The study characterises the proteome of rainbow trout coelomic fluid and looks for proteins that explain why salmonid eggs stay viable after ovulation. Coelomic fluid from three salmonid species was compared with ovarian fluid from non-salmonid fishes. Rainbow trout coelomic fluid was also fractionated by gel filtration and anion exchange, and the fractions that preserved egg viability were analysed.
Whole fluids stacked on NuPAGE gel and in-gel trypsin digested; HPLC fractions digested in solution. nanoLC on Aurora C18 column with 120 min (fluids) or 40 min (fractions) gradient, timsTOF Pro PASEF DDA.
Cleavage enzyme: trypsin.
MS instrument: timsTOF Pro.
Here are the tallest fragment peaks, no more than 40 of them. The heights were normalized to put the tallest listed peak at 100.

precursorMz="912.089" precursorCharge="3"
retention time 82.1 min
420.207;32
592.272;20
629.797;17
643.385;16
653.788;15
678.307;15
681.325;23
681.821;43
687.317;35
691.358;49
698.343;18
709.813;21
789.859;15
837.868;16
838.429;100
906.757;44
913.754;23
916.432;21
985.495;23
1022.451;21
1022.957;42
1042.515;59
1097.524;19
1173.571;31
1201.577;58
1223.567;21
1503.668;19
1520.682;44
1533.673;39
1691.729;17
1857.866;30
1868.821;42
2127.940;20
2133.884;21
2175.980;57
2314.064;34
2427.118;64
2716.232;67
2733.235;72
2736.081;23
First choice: STTSLTHSTDGLGDFGDGFFTGLGTDK
Match probability: 90%
Chemical formula: C118H176N30O45; Matched intensity: 51%; Cleavages seen: 10 of 26; Measured neutral mass: 2733.245 Da; Order not fixed by the main ion series: S1-T9, D10-L12, G16-D17, T21-L23, G24-K27
Peak assignments:
mz,ion
420.21,y4+
629.80,b13++
678.31,b14-H2O++
681.33,y13++
687.32,b14++
691.36,y7+
837.87,b17-H2O++
838.43,y8+
916.43,b9+
985.50,y9+
1022.45,b20++
1022.96,b20++ M+1
1042.52,y10+
1173.57,a12+
1201.58,b12+
1520.68,b15+
1533.67,y15+
2427.12,y24-H2O+